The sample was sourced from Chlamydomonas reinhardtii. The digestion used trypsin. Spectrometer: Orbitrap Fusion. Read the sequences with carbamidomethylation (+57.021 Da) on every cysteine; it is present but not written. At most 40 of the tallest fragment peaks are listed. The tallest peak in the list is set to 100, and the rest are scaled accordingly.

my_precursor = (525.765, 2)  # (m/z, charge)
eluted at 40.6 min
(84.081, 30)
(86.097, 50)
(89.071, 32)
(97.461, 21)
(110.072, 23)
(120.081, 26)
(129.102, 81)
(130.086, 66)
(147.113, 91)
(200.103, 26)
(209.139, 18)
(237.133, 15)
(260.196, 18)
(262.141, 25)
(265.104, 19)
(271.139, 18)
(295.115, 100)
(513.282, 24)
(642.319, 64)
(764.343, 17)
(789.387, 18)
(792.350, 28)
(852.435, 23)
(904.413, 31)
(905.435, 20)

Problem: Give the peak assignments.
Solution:
y1	147.113
y2	262.141
b4	513.282
b5	642.319
b6	789.387
b7	904.413
y1-H2O	129.102
y1-NH3	130.086
imm K-NH3	84.081
imm L/I	86.097
imm F	120.081

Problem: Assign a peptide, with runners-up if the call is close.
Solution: RIQDEFDK [99%]